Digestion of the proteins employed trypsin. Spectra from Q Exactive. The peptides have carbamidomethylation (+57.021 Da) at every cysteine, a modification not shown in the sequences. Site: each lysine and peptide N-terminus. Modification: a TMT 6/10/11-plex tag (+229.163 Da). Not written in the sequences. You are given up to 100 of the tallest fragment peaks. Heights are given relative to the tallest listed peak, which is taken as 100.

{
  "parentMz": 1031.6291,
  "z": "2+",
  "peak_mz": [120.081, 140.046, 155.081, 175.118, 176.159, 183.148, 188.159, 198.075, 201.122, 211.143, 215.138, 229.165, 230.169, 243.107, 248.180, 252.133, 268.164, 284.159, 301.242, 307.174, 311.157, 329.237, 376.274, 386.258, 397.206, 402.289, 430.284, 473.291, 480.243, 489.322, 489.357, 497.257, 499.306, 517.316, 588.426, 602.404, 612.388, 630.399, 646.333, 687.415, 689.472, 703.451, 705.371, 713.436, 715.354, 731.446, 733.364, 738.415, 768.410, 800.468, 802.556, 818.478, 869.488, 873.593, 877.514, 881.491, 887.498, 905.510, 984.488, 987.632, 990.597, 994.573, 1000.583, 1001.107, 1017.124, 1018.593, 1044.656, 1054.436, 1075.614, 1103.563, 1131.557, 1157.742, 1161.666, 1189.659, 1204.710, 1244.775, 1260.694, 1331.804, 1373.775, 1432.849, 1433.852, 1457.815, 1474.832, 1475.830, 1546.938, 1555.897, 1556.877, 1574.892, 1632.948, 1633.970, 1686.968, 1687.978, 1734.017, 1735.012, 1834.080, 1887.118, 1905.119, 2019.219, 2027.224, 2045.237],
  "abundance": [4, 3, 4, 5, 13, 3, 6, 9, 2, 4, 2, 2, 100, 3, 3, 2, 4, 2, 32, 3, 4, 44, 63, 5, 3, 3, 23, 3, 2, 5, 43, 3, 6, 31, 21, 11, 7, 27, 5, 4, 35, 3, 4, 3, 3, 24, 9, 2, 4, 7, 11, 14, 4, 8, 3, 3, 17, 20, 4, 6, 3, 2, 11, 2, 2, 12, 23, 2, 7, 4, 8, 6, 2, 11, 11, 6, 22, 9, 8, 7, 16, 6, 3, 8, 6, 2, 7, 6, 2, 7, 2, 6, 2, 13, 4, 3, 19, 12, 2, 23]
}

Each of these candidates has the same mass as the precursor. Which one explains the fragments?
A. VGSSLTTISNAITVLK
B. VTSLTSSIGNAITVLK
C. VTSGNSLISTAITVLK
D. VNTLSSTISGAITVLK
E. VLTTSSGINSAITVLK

The answer is VTSLTSSIGNAITVLK, option B. How many b and y ions does each candidate match? 17 for A, 27 for B, 16 for C, 13 for D and 17 for E.

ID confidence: very strong, 99%
Peak annotations:
376.27 y1
489.36 y2
588.43 y3
689.47 y4
802.56 y5
873.59 y6
987.63 y7
1044.66 y8
1157.74 y9
1244.78 y10
1331.80 y11
1432.85 y12
1734.02 y15
329.24 b1
430.28 b2
517.32 b3
630.40 b4
731.45 b5
818.48 b6
905.51 b7
1018.59 b8
1075.61 b9
1189.66 b10
1260.69 b11
1373.78 b12
1474.83 b13
1686.97 b15
499.31 b3-H2O
612.39 b4-H2O
713.44 b5-H2O
800.47 b6-H2O
887.50 b7-H2O
1000.58 b8-H2O
1556.88 b14-NH3
301.24 a1
402.29 a2
489.32 a3
602.40 a4
703.45 a5
877.51 a7
990.60 a8
1161.67 a10
201.12 internal SL
215.14 internal LT
243.11 internal GNA
230.17 tag ion